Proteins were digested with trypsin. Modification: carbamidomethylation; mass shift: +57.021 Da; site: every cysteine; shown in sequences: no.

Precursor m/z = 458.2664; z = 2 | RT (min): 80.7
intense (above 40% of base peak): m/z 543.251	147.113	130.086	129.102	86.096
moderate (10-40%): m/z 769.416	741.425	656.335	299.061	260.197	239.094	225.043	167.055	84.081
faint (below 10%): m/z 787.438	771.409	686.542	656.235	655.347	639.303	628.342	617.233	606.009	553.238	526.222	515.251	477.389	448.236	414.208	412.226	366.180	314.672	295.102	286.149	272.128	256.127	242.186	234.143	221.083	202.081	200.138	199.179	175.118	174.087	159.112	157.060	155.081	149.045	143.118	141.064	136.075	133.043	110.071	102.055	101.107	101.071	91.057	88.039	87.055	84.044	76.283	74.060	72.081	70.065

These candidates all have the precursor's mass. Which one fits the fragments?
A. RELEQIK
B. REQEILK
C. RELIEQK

Choose B, REQEILK. The counts of b and y ions that match are 5 for A, 8 for B and 3 for C.

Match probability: 90%
Ion assignments: 84.04 Imm-E-18, 84.08 Imm-K-17, 86.10 Imm-L/I, 101.07 Imm-Q, 101.11 Imm-K, 102.06 Imm-E, 129.10 y1-18, 130.09 y1-17, 147.11 y1, 242.19 y2-18, 260.20 y2, 272.13 b4(2+), 286.15 b2, 414.21 b3, 526.22 b4-17, 543.25 b4, 628.34 a5, 639.30 b5-17, 656.34 b5, 741.43 y6-18, 769.42 b6